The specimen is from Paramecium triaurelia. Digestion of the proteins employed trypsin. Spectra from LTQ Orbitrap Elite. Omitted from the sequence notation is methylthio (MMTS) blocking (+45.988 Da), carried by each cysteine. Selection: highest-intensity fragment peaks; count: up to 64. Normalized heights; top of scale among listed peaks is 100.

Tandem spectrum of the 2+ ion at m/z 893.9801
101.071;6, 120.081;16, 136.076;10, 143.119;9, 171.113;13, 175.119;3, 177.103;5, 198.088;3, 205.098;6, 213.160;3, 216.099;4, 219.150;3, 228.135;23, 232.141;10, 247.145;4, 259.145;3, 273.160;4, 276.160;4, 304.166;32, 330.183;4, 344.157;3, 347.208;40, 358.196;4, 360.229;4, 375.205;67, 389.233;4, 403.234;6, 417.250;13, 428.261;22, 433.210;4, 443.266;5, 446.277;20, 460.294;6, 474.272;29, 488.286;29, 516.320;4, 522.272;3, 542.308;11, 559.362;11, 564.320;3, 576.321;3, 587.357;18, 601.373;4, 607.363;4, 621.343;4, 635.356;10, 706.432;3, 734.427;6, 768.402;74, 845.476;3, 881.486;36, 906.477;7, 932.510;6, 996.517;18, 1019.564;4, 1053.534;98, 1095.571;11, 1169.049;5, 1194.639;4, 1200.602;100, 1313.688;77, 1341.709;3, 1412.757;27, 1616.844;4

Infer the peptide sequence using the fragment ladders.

Charge 2+ and m/z 893.9801 put the neutral mass of the precursor at 1785.946 Da.

Starting from water plus a proton (19.018), the y series reads from the C-terminus:
y1 175.119: +156.101 = R
y2 232.141: +57.022 = G
y4 428.261: +196.120 = a gap, perhaps P + V
y5 542.308: +114.047 = N
y7 768.402: +226.094 = a gap, perhaps E + P
y8 881.486: +113.084 = L/I
y9 996.517: +115.031 = D
y10 1053.534: +57.017 = G
y11 1200.602: +147.068 = F
y12 1313.688: +113.086 = L/I
y13 1412.757: +99.069 = V
y15 1616.844: +204.087 = a gap, perhaps F + G
Subtract the last y ion from the whole peptide (MH+): 170.11 = a gap, perhaps A + V, or G + L/I

b-ion series, N-terminus onward, starting at 1.007 (a proton):
b2 171.113: +170.106 = a gap, perhaps A + V, or G + L/I
b3 228.135: +57.022 = G
b4 375.205: +147.070 = F
b5 474.272: +99.067 = V
b6 587.357: +113.085 = L/I
b7 734.427: +147.070 = F
b9 906.477: +172.050 = a gap, perhaps D + G
b10 1019.564: +113.087 = L/I

Together the steps give [170.106]GFVLFGDL[226.094]N[196.120]GR, with each open stretch written as its mass. Any L could be I.

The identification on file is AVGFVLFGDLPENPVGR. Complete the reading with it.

The gap of 170.106 is AV, calculated 170.106.
The gap of 226.094 is PE, calculated 226.095.
The gap of 196.120 is PV, calculated 196.121.
Calculated mass 1785.941 Da; observed 1785.946 Da.

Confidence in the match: almost certain, 99%
Peak assignments: 175.119 (y1), 232.141 (y2), 428.261 (y4), 542.308 (y5), 768.402 (y7), 881.486 (y8), 996.517 (y9), 1053.534 (y10), 1200.602 (y11), 1313.688 (y12), 1412.757 (y13), 1616.844 (y15), 171.113 (b2), 228.135 (b3), 375.205 (b4), 474.272 (b5), 587.357 (b6), 734.427 (b7), 906.477 (b9), 1019.564 (b10), 143.119 (a2), 347.208 (a4), 446.277 (a5), 559.362 (a6), 706.432 (a7), 177.103 (int(GF-CO)), 205.098 (int(GF)), 213.160 (int(VL)), 219.150 (int(FV-CO)), 247.145 (int(FV)), 304.166 (int(VGF)), 360.229 (int(FVL)), 403.234 (int(VGFV)), 417.250 (int(GFVL)), 433.210 (int(LFGD)), 120.081 (immonium F)